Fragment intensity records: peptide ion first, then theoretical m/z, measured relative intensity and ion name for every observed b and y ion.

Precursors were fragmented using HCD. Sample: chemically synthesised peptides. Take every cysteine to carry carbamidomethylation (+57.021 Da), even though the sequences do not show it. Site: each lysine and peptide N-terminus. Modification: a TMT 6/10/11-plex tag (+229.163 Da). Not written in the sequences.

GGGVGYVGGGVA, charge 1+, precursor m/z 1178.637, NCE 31
mass=287.192 y=8 ion=b1
mass=344.213 y=9 ion=b2
mass=360.188 y=1 ion=y5
mass=401.235 y=20 ion=b3
mass=459.256 y=2 ion=y6
mass=500.303 y=43 ion=b4
mass=557.324 y=45 ion=b5
mass=720.388 y=100 ion=b6
mass=819.456 y=63 ion=b7
mass=876.478 y=25 ion=b8
mass=892.452 y=1 ion=y11
mass=933.499 y=17 ion=b9
mass=990.521 y=34 ion=b10
mass=1089.589 y=26 ion=b11

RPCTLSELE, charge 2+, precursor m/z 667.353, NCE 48
mass=148.060 y=100 ion=y1
mass=261.145 y=38 ion=y2
mass=372.705 y=57 ion=b4 2+
mass=386.271 y=89 ion=b1
mass=429.247 y=38 ion=b5 2+
mass=472.763 y=54 ion=b6 2+
mass=483.324 y=30 ion=b2
mass=537.284 y=24 ion=b7 2+
mass=643.355 y=4 ion=b3
mass=744.402 y=20 ion=b4
mass=857.486 y=10 ion=b5
mass=944.518 y=19 ion=b6
mass=1073.561 y=13 ion=b7

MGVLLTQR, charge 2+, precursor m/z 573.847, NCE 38
mass=175.119 y=72 ion=y1
mass=303.178 y=8 ion=y2
mass=361.211 y=21 ion=b1
mass=404.225 y=7 ion=y3
mass=418.232 y=19 ion=b2
mass=517.309 y=63 ion=y4
mass=630.393 y=100 ion=y5
mass=729.462 y=6 ion=y6
mass=743.469 y=47 ion=b5
mass=786.483 y=34 ion=y7
mass=844.516 y=19 ion=b6
mass=972.575 y=11 ion=b7

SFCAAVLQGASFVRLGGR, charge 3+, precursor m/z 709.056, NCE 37
mass=175.119 y=43 ion=y1
mass=317.202 y=21 ion=b1
mass=402.246 y=14 ion=y4
mass=464.271 y=14 ion=b2
mass=574.320 y=7 ion=y11 2+
mass=624.301 y=21 ion=b3
mass=630.862 y=14 ion=y12 2+
mass=680.396 y=14 ion=y13 2+
mass=695.338 y=50 ion=b4
mass=715.915 y=14 ion=y14 2+
mass=751.434 y=14 ion=y15 2+
mass=766.376 y=100 ion=b5
mass=831.449 y=21 ion=y16 2+
mass=862.461 y=14 ion=b14 2+
mass=865.444 y=64 ion=b6
mass=891.516 y=7 ion=y8
mass=904.983 y=21 ion=y17 2+
mass=976.025 y=29 ion=b17 2+
mass=978.528 y=29 ion=b7
mass=1019.574 y=14 ion=y10
mass=1106.587 y=7 ion=b8
mass=1147.633 y=7 ion=y11
mass=1260.717 y=21 ion=y12

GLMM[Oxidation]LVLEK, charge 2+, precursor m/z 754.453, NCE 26
mass=287.192 y=15 ion=b1
mass=376.276 y=100 ion=y1
mass=400.276 y=32 ion=b2
mass=505.318 y=38 ion=y2
mass=531.316 y=15 ion=b3
mass=618.402 y=72 ion=y3
mass=717.471 y=50 ion=y4
mass=791.436 y=25 ion=b5
mass=830.555 y=24 ion=y5
mass=890.504 y=28 ion=b6
mass=977.590 y=14 ion=y6
mass=1003.588 y=28 ion=b7
mass=1108.631 y=17 ion=y7
mass=1132.631 y=46 ion=b8

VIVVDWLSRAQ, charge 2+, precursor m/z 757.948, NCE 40
mass=147.076 y=15 ion=y1
mass=218.114 y=12 ion=y2
mass=329.239 y=78 ion=b1
mass=374.215 y=6 ion=y3
mass=442.323 y=54 ion=b2
mass=461.247 y=7 ion=y4
mass=541.391 y=40 ion=b3
mass=574.331 y=5 ion=y5
mass=640.460 y=16 ion=b4
mass=649.395 y=11 ion=b9 2+
mass=684.914 y=2 ion=b10 2+
mass=755.486 y=78 ion=b5
mass=760.410 y=100 ion=y6
mass=875.437 y=11 ion=y7
mass=941.566 y=15 ion=b6
mass=974.505 y=13 ion=y8
mass=1054.650 y=3 ion=b7
mass=1073.574 y=17 ion=y9
mass=1186.658 y=26 ion=y10

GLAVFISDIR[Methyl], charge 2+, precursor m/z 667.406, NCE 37
mass=189.135 y=45 ion=y1
mass=287.192 y=17 ion=b1
mass=302.219 y=100 ion=y2
mass=400.276 y=22 ion=b2
mass=417.246 y=3 ion=y3
mass=471.313 y=33 ion=b3
mass=504.278 y=3 ion=y4
mass=570.381 y=38 ion=b4
mass=617.362 y=4 ion=y5
mass=717.450 y=35 ion=b5
mass=764.430 y=9 ion=y6
mass=830.534 y=8 ion=b6
mass=863.499 y=6 ion=y7
mass=917.566 y=4 ion=b7
mass=934.536 y=9 ion=y8
mass=1032.593 y=35 ion=b8
mass=1047.620 y=3 ion=y9
mass=1145.677 y=2 ion=b9

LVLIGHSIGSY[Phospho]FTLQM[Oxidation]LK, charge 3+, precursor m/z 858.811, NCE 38
mass=343.254 y=38 ion=b1
mass=376.276 y=100 ion=y1
mass=431.789 y=37 ion=b6 2+
mass=442.323 y=25 ion=b2
mass=475.305 y=56 ion=b7 2+
mass=489.360 y=39 ion=y2
mass=555.407 y=36 ion=b3
mass=560.358 y=24 ion=b9 2+
mass=603.874 y=10 ion=b10 2+
mass=636.395 y=18 ion=y3
mass=668.491 y=27 ion=b4
mass=725.389 y=14 ion=b11 2+
mass=725.512 y=48 ion=b5
mass=764.454 y=15 ion=y4
mass=798.923 y=13 ion=b12 2+
mass=978.586 y=13 ion=y6
mass=1062.687 y=9 ion=b8

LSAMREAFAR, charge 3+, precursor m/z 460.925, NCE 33
mass=175.119 y=100 ion=y1
mass=197.116 y=4 ion=y3 2+
mass=232.634 y=2 ion=y4 2+
mass=246.156 y=19 ion=y2
mass=343.254 y=16 ion=b1
mass=375.206 y=5 ion=y6 2+
mass=393.224 y=35 ion=y3
mass=394.736 y=46 ion=b5 2+
mass=430.286 y=32 ion=b2
mass=440.727 y=5 ion=y7 2+
mass=459.257 y=25 ion=b6 2+
mass=464.262 y=68 ion=y4
mass=476.245 y=8 ion=y8 2+
mass=494.776 y=45 ion=b7 2+
mass=501.323 y=98 ion=b3
mass=519.761 y=36 ion=y9 2+
mass=568.310 y=83 ion=b8 2+
mass=593.304 y=57 ion=y5
mass=603.829 y=64 ion=b9 2+
mass=632.364 y=22 ion=b4

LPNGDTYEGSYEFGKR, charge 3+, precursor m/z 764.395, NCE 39
mass=175.119 y=40 ion=y1
mass=295.203 y=2 ion=y3 2+
mass=343.254 y=100 ion=b1
mass=368.737 y=31 ion=y4 2+
mass=514.790 y=6 ion=y6 2+
mass=554.350 y=6 ion=b3
mass=586.817 y=25 ion=y8 2+
mass=589.398 y=6 ion=y3
mass=611.371 y=3 ion=b4
mass=651.338 y=4 ion=y9 2+
mass=726.398 y=29 ion=b5
mass=736.467 y=14 ion=y4
mass=783.393 y=29 ion=y11 2+
mass=827.446 y=19 ion=b6
mass=865.509 y=6 ion=y5
mass=869.418 y=10 ion=y13 2+
mass=926.439 y=10 ion=y14 2+
mass=974.966 y=49 ion=y15 2+
mass=990.509 y=4 ion=b7
mass=1028.573 y=4 ion=y6
mass=1059.033 y=5 ion=b15 2+
mass=1119.552 y=6 ion=b8
mass=1172.626 y=13 ion=y8
mass=1301.669 y=6 ion=y9
mass=1464.732 y=4 ion=y10

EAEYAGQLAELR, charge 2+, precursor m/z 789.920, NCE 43
mass=175.119 y=91 ion=y1
mass=288.203 y=100 ion=y2
mass=359.213 y=73 ion=b1
mass=417.246 y=6 ion=y3
mass=429.246 y=1 ion=y8 2+
mass=430.250 y=37 ion=b2
mass=488.283 y=11 ion=y4
mass=559.292 y=90 ion=b3
mass=601.367 y=7 ion=y5
mass=722.356 y=62 ion=b4
mass=729.425 y=3 ion=y6
mass=786.447 y=12 ion=y7
mass=793.393 y=41 ion=b5
mass=850.414 y=28 ion=b6
mass=857.484 y=12 ion=y8
mass=978.473 y=42 ion=b7
mass=1020.547 y=22 ion=y9
mass=1091.557 y=7 ion=b8
mass=1149.590 y=7 ion=y10
mass=1162.594 y=5 ion=b9
mass=1220.627 y=22 ion=y11
mass=1291.637 y=2 ion=b10

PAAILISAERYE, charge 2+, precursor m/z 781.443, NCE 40
mass=148.060 y=5 ion=y1
mass=311.124 y=17 ion=y2
mass=327.223 y=3 ion=b1
mass=398.260 y=63 ion=b2
mass=467.225 y=45 ion=y3
mass=469.297 y=94 ion=b3
mass=582.381 y=100 ion=b4
mass=596.267 y=6 ion=y4
mass=626.385 y=29 ion=b10 2+
mass=667.305 y=12 ion=y5
mass=695.465 y=93 ion=b5
mass=707.916 y=4 ion=b11 2+
mass=754.337 y=20 ion=y6
mass=808.549 y=32 ion=b6
mass=867.421 y=19 ion=y7
mass=895.581 y=16 ion=b7
mass=966.619 y=3 ion=b8
mass=980.505 y=25 ion=y8
mass=1093.589 y=16 ion=y9
mass=1095.661 y=9 ion=b9
mass=1164.626 y=16 ion=y10
mass=1235.663 y=13 ion=y11

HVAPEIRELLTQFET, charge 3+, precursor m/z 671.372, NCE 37
mass=120.066 y=24 ion=y1
mass=233.652 y=5 ion=b2 2+
mass=269.171 y=11 ion=b3 2+
mass=367.229 y=46 ion=b1
mass=466.298 y=35 ion=b2
mass=516.811 y=5 ion=b7 2+
mass=537.335 y=41 ion=b3
mass=581.333 y=16 ion=b8 2+
mass=637.875 y=35 ion=b9 2+
mass=694.417 y=49 ion=b10 2+
mass=744.940 y=43 ion=b11 2+
mass=763.430 y=16 ion=b5
mass=808.970 y=100 ion=b12 2+
mass=882.504 y=19 ion=b13 2+
mass=947.025 y=5 ion=b14 2+